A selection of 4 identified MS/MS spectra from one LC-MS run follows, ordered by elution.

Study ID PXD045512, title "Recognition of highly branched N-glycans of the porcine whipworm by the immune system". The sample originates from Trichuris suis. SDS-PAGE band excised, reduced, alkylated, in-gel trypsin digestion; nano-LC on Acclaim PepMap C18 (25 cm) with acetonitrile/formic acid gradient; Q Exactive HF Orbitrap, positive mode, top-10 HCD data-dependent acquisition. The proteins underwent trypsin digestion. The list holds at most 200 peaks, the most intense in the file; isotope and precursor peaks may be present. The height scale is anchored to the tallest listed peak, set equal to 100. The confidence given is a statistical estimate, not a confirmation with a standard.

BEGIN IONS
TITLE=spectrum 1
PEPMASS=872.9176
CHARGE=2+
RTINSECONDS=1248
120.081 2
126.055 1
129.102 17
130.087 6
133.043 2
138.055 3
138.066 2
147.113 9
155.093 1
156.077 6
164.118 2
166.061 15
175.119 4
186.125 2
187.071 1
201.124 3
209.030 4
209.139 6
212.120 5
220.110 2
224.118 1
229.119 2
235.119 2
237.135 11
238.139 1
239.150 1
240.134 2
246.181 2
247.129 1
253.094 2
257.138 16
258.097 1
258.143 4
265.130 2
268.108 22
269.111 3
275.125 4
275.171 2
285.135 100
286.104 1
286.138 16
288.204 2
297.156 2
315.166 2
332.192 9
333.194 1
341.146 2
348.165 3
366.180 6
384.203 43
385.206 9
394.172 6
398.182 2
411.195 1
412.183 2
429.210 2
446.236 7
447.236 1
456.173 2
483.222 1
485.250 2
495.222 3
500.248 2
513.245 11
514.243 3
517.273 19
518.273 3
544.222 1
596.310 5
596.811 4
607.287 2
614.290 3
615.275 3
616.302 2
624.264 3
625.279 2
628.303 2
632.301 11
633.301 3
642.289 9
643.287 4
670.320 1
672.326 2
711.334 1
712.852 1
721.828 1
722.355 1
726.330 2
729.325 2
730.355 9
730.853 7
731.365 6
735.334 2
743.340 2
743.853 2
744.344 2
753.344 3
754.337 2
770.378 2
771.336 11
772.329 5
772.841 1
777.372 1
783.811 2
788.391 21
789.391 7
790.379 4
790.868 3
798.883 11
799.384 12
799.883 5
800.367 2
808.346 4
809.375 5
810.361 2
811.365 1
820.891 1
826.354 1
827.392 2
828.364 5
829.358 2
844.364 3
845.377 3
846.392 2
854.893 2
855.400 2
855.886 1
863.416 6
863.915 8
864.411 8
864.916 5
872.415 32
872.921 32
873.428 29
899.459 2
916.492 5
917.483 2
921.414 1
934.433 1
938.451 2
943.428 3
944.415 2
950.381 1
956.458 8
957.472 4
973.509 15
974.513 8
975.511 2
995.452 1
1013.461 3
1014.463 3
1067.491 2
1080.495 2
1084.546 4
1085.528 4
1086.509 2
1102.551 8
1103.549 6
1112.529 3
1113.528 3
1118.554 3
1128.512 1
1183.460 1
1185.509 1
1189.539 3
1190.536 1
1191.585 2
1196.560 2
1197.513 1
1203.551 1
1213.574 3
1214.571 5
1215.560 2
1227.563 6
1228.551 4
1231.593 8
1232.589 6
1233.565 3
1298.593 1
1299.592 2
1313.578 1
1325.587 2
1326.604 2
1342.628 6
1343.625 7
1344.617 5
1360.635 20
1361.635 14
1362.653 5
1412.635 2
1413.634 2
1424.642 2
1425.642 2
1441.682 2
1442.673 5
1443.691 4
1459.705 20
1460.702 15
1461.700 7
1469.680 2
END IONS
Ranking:
* FHVEEEGKGVDANGQK via the M+1 peak: very high, 99%
PTMs: none; Chemical formula: C74H114N22O27; Matched intensity: 75%; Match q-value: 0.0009
Matched peaks:
* 285.135 = b2
* 384.203 = b3
* 872.921 = parent²⁺ M+1
* 872.415 = parent²⁺
* 873.428 = parent²⁺ M+2
* 788.391 = y8
* 1459.705 = y14
* 1360.635 = y13
* 517.273 = y5
* 129.102 = y1-H2O
* 257.138 = a2
* 286.138 = int VDA
* 1460.702 = y14 M+1
* 973.509 = y10
* 1361.635 = y13 M+1
* 799.384 = y15²⁺ M+1
* 513.245 = b4
* 771.336 = b6
* 632.301 = y6
* 237.135 = int HV
* 798.883 = y15²⁺
* 642.289 = b5
* 332.192 = y3
* 730.355 = y14²⁺
* 385.206 = b3 M+1
* 147.113 = y1
* 1231.593 = y12
* 956.458 = b8
* 1102.551 = y11
* 863.915 = parent-NH3²⁺
* 974.513 = y10 M+1
* 864.411 = parent-NH3²⁺ M+1
* 446.236 = y4
* 789.391 = y8 M+1
* 730.853 = y14²⁺ M+1
* 1461.700 = y14 M+2
* 1343.625 = y13-H2O M+1
* 1232.589 = y12 M+1
* 130.087 = y1-NH3
* 209.139 = int HV-CO
* 1227.563 = b11
* 863.416 = parent-H2O²⁺
* 1103.549 = y11 M+1
* 1342.628 = y13-H2O
* 366.180 = int HVE
* 799.883 = y15²⁺ M+2
* 916.492 = y9
* 1442.673 = y14-NH3
* 864.916 = parent-NH3²⁺ M+2
* 1214.571 = y12-NH3
* 1344.617 = y13-H2O M+2
* 1085.528 = y11-NH3
* 258.143 = a2 M+1
* 1084.546 = y11-H2O
* 790.379 = y15-NH3²⁺
* 643.287 = b5 M+1
* 1112.529 = b10
* 201.124 = int VE-CO
* 614.290 = b11²⁺
* 518.273 = y5 M+1
* 633.301 = y6 M+1
* 1113.528 = b10 M+1
* 1014.463 = b9 M+1
* 495.222 = int HVEE
* 1213.574 = y12-H2O
* 348.165 = int HVE-H2O
* 615.275 = y6-NH3
* 1013.461 = b9
* 1441.682 = y14-H2O
* 429.210 = y4-NH3
* 186.125 = int GK
* 500.248 = y5-NH3
* 315.166 = y3-NH3
* 229.119 = int VE
* 616.302 = y12²⁺
* 743.340 = a6
* 275.171 = y2
* 1413.634 = b13 M+1
* 1412.635 = b13
* 1469.680 = b14
* 770.378 = y8-H2O
* 735.334 = b14²⁺
* 120.081 = imm(F)
* 485.250 = a4
* 1299.592 = b12 M+1
* 744.344 = a6 M+1
* 975.511 = y10 M+2
* 726.330 = b14-H2O²⁺
* 899.459 = y9-NH3
* 333.194 = y3 M+1
* 447.236 = y4 M+1
* 238.139 = int HV M+1
* 995.452 = b9-H2O
* 1298.593 = b12
* 187.071 = int EG

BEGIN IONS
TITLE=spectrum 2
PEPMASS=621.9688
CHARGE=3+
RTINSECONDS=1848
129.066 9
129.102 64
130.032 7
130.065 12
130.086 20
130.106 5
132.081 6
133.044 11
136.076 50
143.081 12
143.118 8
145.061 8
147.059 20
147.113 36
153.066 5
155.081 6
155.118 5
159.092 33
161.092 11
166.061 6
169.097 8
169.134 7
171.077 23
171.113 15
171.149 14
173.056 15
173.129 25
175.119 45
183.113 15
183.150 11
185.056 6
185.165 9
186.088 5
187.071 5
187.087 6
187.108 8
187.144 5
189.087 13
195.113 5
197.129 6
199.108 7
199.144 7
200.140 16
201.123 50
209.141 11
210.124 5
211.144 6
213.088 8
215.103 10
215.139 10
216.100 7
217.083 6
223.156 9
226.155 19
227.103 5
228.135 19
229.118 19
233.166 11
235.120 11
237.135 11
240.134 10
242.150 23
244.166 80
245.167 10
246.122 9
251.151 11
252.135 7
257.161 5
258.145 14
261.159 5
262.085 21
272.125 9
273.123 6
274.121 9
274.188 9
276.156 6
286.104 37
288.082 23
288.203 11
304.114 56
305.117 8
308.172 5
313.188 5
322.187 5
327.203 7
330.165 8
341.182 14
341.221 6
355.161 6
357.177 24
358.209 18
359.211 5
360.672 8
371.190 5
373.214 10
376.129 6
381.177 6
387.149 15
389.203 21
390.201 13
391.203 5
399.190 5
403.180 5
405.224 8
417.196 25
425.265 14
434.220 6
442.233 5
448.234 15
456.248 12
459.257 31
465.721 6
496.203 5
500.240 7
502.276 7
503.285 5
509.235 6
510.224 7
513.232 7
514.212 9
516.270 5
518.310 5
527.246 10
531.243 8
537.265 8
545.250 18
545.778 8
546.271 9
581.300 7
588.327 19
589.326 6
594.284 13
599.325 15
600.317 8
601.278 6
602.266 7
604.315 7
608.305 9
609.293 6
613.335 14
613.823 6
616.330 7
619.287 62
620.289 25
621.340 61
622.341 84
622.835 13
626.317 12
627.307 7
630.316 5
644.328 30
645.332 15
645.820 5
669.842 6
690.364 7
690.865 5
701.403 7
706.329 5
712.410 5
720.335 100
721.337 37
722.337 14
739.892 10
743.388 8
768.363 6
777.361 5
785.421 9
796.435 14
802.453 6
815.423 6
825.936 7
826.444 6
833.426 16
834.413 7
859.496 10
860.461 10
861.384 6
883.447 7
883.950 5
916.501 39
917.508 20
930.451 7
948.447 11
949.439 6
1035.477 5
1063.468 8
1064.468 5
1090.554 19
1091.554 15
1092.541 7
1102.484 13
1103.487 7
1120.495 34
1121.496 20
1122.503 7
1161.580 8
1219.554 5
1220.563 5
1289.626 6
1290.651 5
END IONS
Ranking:
* STDIQVVGDDLTC[+57.0215]TNPK via the M+1 peak: very high, 99%
PTMs: carbamidomethylation on C13; Chemical formula: C76H127N21O31S; Matched intensity: 41%; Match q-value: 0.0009
Matched peaks:
* 720.335 = y6
* 244.166 = y2
* 129.102 = y1-H2O
* 619.287 = y5
* 304.114 = b3
* 286.104 = b3-H2O
* 721.337 = y6 M+1
* 147.113 = y1
* 1120.495 = y10
* 459.257 = y4
* 644.328 = b6
* 417.196 = b4
* 620.289 = y5 M+1
* 357.177 = int DIQ
* 171.077 = b2-H2O
* 288.082 = int GDD
* 389.203 = a4
* 1121.496 = y10 M+1
* 130.086 = y1-NH3
* 226.155 = y2-H2O
* 358.209 = y3
* 833.426 = y7
* 387.149 = int VGDD
* 645.332 = b6 M+1
* 341.182 = y3-NH3
* 722.337 = y6 M+2
* 1102.484 = y10-H2O
* 189.087 = b2
* 456.248 = int DIQV
* 626.317 = b6-H2O
* 161.092 = a2
* 948.447 = y8
* 133.044 = imm(C(cam))
* 245.167 = y2 M+1
* 527.246 = b5-H2O
* 272.125 = int VGD
* 360.672 = y6²⁺
* 743.388 = b7
* 1063.468 = y9
* 330.165 = int TDI
* 305.117 = b3 M+1
* 1122.503 = y10 M+2
* 1103.487 = y10-H2O M+1
* 327.203 = int QVV
* 602.266 = y5-NH3
* 616.330 = a6
* 376.129 = int C[+57.0215]TN
* 601.278 = y5-H2O
* 341.221 = int IQV
* 465.721 = y8-H2O²⁺
* 1219.554 = y11
* 1220.563 = y11 M+1
* 371.190 = int VVGD
* 442.233 = y4-NH3
* 359.211 = y3 M+1
* 399.190 = b4-H2O
* 1064.468 = y9 M+1

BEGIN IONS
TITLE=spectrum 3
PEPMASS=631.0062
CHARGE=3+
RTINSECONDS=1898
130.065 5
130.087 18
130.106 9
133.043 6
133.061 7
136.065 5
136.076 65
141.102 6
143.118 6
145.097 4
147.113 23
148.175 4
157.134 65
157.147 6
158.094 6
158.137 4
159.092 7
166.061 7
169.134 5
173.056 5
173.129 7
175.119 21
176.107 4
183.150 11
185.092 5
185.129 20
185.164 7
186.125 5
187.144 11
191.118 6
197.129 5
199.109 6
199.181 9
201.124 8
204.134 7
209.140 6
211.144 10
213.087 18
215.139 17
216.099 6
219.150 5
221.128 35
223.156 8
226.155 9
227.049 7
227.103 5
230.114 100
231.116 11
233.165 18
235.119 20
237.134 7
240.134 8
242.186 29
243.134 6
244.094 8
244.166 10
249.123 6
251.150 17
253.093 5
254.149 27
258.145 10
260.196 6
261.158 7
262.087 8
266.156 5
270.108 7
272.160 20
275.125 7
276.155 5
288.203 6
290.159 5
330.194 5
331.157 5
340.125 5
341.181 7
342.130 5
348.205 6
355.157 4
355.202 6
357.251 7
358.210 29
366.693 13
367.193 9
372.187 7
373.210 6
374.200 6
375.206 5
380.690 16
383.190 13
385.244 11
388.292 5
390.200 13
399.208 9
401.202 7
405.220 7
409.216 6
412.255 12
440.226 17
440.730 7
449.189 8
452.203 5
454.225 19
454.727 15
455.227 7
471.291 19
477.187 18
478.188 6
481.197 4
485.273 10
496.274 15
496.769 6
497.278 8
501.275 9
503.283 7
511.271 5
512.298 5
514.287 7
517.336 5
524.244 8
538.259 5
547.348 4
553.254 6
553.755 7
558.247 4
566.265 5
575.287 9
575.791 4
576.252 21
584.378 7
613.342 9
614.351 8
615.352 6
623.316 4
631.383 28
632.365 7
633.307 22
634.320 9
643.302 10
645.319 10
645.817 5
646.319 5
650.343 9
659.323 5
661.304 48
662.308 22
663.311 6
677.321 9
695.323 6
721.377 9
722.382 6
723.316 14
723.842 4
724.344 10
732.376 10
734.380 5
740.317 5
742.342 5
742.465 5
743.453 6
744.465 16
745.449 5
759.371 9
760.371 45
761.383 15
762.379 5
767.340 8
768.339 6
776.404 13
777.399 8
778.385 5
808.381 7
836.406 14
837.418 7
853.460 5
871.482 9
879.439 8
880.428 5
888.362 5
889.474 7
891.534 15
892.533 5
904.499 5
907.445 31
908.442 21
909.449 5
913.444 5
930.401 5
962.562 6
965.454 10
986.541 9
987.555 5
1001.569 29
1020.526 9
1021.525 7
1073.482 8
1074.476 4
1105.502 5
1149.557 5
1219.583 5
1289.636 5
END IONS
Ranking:
* ALSDHHVFLEGTLLKPN: very high, 99%
PTMs: none; Chemical formula: C86H135N23O25; Matched intensity: 36%; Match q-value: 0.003
Matched peaks:
* 230.114 = y2
* 157.134 = a2
* 661.304 = b6
* 760.371 = b7
* 907.445 = b8
* 358.210 = y3
* 254.149 = b3-H2O
* 662.308 = b6 M+1
* 633.307 = a6
* 908.442 = b8 M+1
* 272.160 = b3
* 185.129 = b2
* 454.225 = b8²⁺
* 471.291 = y4
* 213.087 = y2-NH3
* 477.187 = int SDHH
* 380.690 = b7²⁺
* 454.727 = b8²⁺ M+1
* 390.200 = int FLE
* 231.116 = y2 M+1
* 385.244 = int GTLL
* 732.376 = a7
* 643.302 = b6-H2O
* 645.319 = b12-H2O²⁺
* 244.166 = a3
* 575.287 = b10²⁺
* 871.482 = y8
* 1020.526 = b9
* 524.244 = b5
* 341.181 = y3-NH3
* 1021.525 = b9 M+1
* 133.061 = y1
* 455.227 = b8²⁺ M+2
* 584.378 = y5
* 401.202 = int LEGT
* 478.188 = int SDHH M+1
* 663.311 = b6 M+2
* 1289.636 = b12-H2O
* 331.157 = b6²⁺
* 1149.557 = b10
* 909.449 = b8 M+2
* 645.817 = b12-H2O²⁺ M+1
* 646.319 = b12-H2O²⁺ M+2
* 340.125 = int SDH
* 575.791 = b10²⁺ M+1
* 158.137 = a2 M+1

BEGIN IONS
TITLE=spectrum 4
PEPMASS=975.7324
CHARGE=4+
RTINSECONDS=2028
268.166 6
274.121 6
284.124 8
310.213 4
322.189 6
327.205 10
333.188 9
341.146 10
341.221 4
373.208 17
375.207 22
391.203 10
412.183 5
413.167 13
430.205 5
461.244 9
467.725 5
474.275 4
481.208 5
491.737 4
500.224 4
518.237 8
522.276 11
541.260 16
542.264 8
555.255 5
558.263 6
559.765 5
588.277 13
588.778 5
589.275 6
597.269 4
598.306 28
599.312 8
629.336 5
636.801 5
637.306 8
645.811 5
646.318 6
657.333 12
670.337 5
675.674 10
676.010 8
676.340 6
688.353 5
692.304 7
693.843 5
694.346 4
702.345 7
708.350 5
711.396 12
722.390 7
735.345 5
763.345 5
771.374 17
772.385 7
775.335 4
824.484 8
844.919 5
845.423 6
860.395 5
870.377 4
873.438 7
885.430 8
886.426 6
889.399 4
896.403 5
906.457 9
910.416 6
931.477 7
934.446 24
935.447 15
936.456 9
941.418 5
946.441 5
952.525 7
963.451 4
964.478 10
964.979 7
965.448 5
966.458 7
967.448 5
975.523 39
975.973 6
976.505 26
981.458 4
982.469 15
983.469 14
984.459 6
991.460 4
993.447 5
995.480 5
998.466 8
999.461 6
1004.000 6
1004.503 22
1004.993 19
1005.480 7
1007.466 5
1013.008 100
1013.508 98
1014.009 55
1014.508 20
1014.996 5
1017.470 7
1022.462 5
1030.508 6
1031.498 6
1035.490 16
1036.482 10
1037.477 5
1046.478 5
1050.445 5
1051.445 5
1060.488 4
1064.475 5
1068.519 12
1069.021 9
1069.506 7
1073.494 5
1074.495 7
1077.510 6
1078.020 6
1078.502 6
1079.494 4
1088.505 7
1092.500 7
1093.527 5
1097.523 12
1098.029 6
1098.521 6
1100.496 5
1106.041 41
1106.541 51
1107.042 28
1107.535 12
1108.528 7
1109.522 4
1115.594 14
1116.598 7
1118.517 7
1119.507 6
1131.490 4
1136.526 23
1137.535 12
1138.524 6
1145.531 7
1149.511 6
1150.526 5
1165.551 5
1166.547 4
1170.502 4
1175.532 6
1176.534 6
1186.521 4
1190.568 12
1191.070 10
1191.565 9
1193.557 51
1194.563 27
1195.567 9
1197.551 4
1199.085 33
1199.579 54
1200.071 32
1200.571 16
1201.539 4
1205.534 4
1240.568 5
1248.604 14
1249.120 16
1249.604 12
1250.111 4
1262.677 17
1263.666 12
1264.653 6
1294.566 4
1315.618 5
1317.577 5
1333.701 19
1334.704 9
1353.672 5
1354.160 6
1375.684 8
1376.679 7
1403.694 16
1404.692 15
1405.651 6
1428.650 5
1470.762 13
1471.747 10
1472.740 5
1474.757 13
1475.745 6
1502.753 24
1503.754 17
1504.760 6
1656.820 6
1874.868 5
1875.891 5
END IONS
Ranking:
* RSGEQVNYTTGPIVWGEPGTNGQHAFYQLIHQGTR via the M+1 peak: very high, 99%
PTMs: none; Chemical formula: C172H256N52O53; Matched intensity: 64%; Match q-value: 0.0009
Matched peaks:
* 1013.008 = y18²⁺
* 1013.508 = y18²⁺ M+1
* 1014.009 = y18²⁺ M+2
* 1199.579 = y21²⁺ M+1
* 1193.557 = b11
* 1106.541 = y20²⁺ M+1
* 1106.041 = y20²⁺
* 1199.085 = y21²⁺
* 1200.071 = y21²⁺ M+2
* 598.306 = y5
* 1107.042 = y20²⁺ M+2
* 1194.563 = b11 M+1
* 934.446 = b8
* 1502.753 = b14
* 1136.526 = b10
* 1004.503 = y18-NH3²⁺
* 1014.508 = y18²⁺ M+3
* 1333.701 = y11
* 1503.754 = b14 M+1
* 1262.677 = y10
* 771.374 = b7
* 1035.490 = b9
* 1200.571 = y21²⁺ M+3
* 1403.694 = b13
* 1404.692 = b13 M+1
* 935.447 = b8 M+1
* 1115.594 = y9
* 1248.604 = y22²⁺
* 588.277 = b11-H2O²⁺
* 1470.762 = y12
* 1474.757 = a14
* 657.333 = b6
* 711.396 = y6
* 1107.535 = y20²⁺ M+3
* 1137.535 = b10 M+1
* 1068.519 = y19-H2O²⁺
* 1190.568 = y21-NH3²⁺
* 1097.523 = y20-NH3²⁺
* 341.146 = int GEPG
* 964.478 = y17²⁺
* 675.674 = y18³⁺
* 1191.070 = y21-NH3²⁺ M+1
* 461.244 = y4
* 1195.567 = b11 M+2
* 1069.021 = y19-H2O²⁺ M+1
* 1191.565 = y21-NH3²⁺ M+2
* 936.456 = y34⁴⁺
* 333.188 = y3
* 1334.704 = y11 M+1
* 885.430 = y15²⁺
* 518.237 = b9²⁺
* 284.124 = int GEP
* 824.484 = y7
* 637.306 = b12-NH3²⁺
* 676.010 = y18³⁺ M+1
* 599.312 = y5 M+1
* 873.438 = b16²⁺
* 1118.517 = b10-H2O
* 1116.598 = y9 M+1
* 964.979 = y17²⁺ M+1
* 952.525 = y8
* 702.345 = b13²⁺
* 1017.470 = b9-H2O
* 1504.760 = b14 M+2
* 1098.029 = y20-NH3²⁺ M+1
* 1004.000 = y18-H2O²⁺
* 558.263 = b5
* 845.423 = b15²⁺ M+1
* 268.166 = int GPI
* 1077.510 = y19²⁺
* 1078.020 = y19²⁺ M+1
* 1176.534 = b11-NH3
* 1175.532 = b11-H2O
* 646.318 = b12²⁺ M+1
* 589.275 = b11-H2O²⁺ M+2
* 676.340 = y18³⁺ M+2
* 1353.672 = y24²⁺
* 693.843 = b13-NH3²⁺
* 636.801 = b12-H2O²⁺
* 645.811 = b12²⁺
* 555.255 = int PGTNGQ
* 430.205 = b4
* 1874.868 = b17
* 629.336 = a6
* 588.778 = b11-H2O²⁺ M+1
* 844.919 = b15²⁺
* 559.765 = b10-H2O²⁺
* 1014.996 = b19²⁺
* 467.725 = b8²⁺
* 310.213 = int PIV
* 694.346 = b13-NH3²⁺ M+1